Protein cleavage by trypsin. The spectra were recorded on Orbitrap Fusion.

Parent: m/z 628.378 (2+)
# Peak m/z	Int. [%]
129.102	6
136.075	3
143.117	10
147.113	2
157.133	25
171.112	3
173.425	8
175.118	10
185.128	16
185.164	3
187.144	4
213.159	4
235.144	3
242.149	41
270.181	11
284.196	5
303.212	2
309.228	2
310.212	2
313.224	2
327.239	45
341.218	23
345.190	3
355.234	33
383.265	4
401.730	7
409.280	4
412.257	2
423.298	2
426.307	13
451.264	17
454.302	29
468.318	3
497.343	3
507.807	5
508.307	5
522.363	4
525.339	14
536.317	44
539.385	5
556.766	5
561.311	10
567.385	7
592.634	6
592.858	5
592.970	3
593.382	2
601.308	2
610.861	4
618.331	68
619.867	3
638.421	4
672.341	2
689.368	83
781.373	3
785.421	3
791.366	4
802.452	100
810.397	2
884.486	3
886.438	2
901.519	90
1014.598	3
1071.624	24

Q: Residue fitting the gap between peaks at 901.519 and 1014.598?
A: Peak-to-peak difference 113.079; matches leucine or isoleucine (L/I), residue mass 113.084.

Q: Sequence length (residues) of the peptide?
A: Number of residues: 13.

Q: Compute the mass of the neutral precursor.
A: 1254.741 Da, i.e. (m/z − 1.00728) × 2.

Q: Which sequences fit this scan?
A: AIGIVLAGGNSKR, almost certain

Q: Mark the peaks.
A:
802.452  y8
901.519  y9
689.368  y7
618.331  y6
327.239  a4
536.317  y11++
242.149  b3
355.234  b4
454.302  b5
157.133  a2
1071.624  y11
341.218  int VLAG
451.264  y9++
185.128  b2
426.307  a5
270.181  int GIV
143.117  int IG-CO
175.118  y1
561.311  y5
401.730  y8++
567.385  b6
592.858  y12++
508.307  y10++ M+1
507.807  y10++
284.196  int IGI
383.265  int IGIV
638.421  b7
213.159  int IV
171.112  int IG
785.421  y8-NH3
345.190  y7++
1014.598  y10
619.867  p-NH3++
185.164  int IV-CO
884.486  y9-NH3
672.341  y7-NH3
303.212  y2
601.308  y6-NH3

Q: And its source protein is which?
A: Glucose-1-phosphate adenylyltransferase (glgD, A0A3E2VR19, Enterocloster citroniae), residues 3 to 15; it is shared, with other genes numbering 2.

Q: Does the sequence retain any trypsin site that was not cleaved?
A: missed=1; after K12.

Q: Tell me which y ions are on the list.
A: y1, y2, y5, y6, y7, y8, y9, y10, y11 and y12.

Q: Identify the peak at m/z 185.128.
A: Assignment for m/z 185.128: b2, i.e. the first 2 residues (AI), charge 1+.